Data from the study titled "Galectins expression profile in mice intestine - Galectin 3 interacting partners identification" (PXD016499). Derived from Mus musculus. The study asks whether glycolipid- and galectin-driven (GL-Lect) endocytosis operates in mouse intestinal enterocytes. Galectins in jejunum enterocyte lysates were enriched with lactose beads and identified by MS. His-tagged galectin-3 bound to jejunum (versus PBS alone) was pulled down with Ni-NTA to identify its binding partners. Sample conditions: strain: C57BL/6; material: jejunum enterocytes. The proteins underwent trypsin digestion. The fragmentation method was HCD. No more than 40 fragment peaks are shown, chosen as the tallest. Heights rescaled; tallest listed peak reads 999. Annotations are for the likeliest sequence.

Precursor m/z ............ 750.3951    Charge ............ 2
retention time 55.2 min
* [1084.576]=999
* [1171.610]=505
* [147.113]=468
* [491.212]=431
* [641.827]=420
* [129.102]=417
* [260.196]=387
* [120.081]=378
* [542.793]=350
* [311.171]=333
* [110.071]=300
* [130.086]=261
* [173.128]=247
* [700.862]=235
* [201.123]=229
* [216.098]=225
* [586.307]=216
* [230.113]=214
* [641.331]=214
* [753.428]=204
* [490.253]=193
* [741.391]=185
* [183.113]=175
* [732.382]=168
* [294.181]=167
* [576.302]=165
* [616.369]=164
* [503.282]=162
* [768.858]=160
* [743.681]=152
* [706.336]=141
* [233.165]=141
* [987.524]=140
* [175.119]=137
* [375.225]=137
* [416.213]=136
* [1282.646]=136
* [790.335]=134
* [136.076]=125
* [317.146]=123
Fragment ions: 110.071 (immonium H) | 120.081 (immonium F) | 129.102 (y1-H2O) | 130.086 (y1-NH3) | 147.113 (y1) | 173.128 (a2) | 183.113 (b2-H2O) | 201.123 (b2) | 216.098 (internal QS) | 230.113 (internal TQ) | 260.196 (y2) | 311.171 (b3-H2O) | 317.146 (internal TQS) | 416.213 (b4) | 490.253 (b9-H2O++) | 503.282 (y4) | 542.793 (y9++) | 586.307 (y10++) | 616.369 (y5) | 641.331 (y11-H2O++) | 641.827 (y11-NH3++) | 700.862 (y12++) | 741.391 (p-H2O++) | 753.428 (y6) | 987.524 (y8) | 1084.576 (y9) | 1171.610 (y10) | 1282.646 (y11-NH3)
Sequence: VTQSPSFHLDQLK
Confidence: 98%
Formula: C67H106N18O21 | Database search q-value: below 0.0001